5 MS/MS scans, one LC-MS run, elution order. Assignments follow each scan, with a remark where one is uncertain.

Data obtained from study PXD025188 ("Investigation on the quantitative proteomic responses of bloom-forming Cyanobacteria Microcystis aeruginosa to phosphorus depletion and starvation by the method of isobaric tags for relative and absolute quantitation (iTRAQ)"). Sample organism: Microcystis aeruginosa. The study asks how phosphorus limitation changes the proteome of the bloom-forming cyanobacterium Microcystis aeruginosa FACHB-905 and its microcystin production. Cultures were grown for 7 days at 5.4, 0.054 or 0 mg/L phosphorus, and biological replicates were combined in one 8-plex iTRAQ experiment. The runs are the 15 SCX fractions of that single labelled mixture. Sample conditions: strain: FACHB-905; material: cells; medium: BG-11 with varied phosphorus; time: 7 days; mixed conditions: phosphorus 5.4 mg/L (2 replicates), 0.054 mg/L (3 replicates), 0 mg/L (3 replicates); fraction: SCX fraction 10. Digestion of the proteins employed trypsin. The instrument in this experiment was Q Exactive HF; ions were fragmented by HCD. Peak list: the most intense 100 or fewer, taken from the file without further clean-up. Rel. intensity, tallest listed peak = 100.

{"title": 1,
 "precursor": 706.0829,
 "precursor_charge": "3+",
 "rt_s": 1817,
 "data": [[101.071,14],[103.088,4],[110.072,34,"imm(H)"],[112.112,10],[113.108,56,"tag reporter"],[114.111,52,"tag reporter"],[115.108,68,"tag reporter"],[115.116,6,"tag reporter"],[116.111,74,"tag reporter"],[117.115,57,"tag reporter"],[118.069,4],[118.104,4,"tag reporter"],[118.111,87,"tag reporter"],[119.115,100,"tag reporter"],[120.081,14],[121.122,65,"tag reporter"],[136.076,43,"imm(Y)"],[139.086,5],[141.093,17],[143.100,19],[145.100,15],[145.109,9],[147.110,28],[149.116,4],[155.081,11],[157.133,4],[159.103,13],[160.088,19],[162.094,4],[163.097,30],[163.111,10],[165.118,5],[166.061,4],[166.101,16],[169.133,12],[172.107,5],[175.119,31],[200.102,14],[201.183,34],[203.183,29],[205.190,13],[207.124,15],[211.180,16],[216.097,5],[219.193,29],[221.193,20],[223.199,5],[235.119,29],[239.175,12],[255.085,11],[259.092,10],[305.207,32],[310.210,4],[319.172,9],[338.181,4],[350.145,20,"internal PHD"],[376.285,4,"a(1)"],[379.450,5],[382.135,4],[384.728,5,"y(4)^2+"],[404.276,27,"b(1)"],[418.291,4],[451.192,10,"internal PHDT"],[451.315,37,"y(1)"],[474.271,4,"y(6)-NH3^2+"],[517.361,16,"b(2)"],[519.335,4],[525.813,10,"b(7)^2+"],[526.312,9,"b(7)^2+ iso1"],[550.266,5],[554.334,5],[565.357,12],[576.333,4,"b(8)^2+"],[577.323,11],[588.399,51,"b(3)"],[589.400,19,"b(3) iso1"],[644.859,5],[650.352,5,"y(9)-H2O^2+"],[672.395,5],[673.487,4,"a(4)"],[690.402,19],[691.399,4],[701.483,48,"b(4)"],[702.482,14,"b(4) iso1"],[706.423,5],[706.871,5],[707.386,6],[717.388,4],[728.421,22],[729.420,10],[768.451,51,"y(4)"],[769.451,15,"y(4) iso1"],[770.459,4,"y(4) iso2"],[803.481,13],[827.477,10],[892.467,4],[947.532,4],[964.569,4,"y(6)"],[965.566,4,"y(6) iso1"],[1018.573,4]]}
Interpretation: [iTRAQ8plex]-VLAIPHDTPVPGYK[iTRAQ8plex] via the M+1 peak
Assignment confidence: confident

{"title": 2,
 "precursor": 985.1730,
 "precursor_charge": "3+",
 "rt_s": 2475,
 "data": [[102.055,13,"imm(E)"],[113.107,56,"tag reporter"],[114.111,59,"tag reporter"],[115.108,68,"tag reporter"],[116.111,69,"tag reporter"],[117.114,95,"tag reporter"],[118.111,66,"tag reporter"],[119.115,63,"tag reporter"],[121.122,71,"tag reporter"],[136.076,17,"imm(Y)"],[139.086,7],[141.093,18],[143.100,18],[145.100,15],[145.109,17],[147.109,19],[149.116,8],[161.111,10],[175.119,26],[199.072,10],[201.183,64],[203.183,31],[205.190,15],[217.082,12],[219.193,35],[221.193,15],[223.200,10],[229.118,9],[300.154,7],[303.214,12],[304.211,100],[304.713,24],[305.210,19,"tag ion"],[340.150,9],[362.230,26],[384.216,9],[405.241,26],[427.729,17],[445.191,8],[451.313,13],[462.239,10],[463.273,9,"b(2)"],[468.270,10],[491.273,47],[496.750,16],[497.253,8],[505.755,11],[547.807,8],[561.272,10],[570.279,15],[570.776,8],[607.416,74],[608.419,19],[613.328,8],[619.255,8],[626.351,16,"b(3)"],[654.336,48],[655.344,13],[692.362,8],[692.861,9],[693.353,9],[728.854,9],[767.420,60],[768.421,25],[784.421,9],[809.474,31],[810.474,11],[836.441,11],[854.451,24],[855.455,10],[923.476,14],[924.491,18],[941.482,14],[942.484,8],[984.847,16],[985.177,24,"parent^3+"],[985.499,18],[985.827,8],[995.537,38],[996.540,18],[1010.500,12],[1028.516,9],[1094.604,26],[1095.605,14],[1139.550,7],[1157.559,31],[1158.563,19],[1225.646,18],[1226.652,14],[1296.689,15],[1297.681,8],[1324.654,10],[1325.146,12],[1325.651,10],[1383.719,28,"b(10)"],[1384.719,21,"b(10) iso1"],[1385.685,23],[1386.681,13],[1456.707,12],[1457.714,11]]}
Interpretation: [iTRAQ8plex]-ASYESLLSDLLIGC[Carbamidomethyl]MM[Oxidation]TVITVGLF
Assignment confidence: doubtful
Lower-ranked matches: [iTRAQ8plex]-ASYESLLSDLLIGC[Carbamidomethyl]M[Oxidation]MTVITVGLF [doubtful]

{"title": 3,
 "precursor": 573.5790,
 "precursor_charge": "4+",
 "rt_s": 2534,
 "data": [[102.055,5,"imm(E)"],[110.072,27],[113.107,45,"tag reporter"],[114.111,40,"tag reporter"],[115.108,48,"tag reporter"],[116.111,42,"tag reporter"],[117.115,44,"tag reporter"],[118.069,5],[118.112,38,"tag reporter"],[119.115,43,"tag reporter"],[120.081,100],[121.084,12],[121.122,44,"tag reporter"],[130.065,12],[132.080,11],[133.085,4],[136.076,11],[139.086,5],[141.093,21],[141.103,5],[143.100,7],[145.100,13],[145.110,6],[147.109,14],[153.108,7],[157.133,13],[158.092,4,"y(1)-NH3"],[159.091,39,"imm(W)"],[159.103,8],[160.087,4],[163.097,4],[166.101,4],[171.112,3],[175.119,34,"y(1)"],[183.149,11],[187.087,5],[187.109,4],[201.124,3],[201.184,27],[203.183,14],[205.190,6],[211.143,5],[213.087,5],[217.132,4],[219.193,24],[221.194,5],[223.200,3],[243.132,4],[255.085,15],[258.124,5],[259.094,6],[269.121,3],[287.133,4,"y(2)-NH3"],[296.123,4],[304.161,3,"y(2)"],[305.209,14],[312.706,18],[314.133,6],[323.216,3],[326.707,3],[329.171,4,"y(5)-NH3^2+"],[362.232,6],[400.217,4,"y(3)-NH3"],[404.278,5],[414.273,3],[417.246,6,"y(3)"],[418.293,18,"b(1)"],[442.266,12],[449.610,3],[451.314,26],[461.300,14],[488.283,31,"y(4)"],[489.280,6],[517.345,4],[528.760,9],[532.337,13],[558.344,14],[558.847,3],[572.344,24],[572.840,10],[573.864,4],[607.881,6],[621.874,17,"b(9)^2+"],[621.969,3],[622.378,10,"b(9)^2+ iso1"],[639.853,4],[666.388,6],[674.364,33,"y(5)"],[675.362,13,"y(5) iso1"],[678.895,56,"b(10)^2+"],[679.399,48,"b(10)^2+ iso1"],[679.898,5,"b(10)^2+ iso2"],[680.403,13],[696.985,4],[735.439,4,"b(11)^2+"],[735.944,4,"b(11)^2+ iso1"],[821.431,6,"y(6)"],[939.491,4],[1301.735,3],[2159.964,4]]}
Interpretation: [iTRAQ8plex]-LAQTRPTAVNLFWAIER via the M+1 peak
Assignment confidence: confident

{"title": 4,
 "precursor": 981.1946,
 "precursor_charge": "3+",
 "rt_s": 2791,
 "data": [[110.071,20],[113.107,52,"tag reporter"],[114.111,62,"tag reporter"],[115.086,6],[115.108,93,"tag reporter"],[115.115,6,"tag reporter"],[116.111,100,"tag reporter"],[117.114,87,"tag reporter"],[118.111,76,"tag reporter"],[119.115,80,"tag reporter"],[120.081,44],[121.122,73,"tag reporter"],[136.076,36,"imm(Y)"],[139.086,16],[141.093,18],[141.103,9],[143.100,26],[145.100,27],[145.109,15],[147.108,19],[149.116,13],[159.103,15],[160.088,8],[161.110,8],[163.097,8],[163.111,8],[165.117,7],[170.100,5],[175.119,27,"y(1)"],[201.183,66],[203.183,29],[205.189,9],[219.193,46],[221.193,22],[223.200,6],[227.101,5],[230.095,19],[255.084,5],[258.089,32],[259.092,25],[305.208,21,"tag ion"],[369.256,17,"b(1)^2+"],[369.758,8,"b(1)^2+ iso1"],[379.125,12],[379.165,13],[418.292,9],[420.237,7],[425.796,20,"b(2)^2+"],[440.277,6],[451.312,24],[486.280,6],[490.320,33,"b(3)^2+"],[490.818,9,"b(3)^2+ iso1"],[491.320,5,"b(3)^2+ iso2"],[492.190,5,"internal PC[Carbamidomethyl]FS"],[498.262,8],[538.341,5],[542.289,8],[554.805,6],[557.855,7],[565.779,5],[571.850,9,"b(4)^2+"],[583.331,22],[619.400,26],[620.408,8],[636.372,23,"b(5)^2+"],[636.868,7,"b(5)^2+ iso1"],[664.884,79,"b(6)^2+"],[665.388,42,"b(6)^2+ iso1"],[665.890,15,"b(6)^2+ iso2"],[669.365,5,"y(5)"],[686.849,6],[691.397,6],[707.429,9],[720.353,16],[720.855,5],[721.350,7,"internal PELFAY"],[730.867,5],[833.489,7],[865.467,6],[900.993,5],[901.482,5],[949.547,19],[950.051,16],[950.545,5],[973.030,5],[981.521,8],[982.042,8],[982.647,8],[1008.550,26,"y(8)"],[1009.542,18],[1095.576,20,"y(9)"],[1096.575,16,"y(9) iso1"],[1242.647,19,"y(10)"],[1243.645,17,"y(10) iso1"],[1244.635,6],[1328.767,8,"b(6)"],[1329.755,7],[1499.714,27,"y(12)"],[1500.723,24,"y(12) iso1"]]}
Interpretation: [iTRAQ8plex]-K[iTRAQ8plex]LEYEGIPC[Carbamidomethyl]FSPELFAYLR via the M+1 peak
Assignment confidence: confident

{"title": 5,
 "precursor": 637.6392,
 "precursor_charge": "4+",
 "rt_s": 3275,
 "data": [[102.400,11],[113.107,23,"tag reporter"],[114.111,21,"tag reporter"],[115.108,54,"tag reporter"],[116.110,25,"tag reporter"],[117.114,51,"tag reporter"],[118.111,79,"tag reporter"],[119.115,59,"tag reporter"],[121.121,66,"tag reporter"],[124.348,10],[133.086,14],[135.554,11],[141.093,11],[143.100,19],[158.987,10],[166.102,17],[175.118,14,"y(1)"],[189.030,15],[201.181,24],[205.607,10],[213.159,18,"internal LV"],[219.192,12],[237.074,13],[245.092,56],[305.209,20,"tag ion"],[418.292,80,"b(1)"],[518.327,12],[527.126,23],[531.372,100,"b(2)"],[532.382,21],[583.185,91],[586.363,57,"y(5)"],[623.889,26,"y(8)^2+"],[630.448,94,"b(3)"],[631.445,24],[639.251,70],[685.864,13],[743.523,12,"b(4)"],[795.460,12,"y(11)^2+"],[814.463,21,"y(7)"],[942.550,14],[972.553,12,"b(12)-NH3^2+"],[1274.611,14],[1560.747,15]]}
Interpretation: [iTRAQ8plex]-ILVIVDDIDK[iTRAQ8plex]IDLAQVR via the M+1 peak
Assignment confidence: confident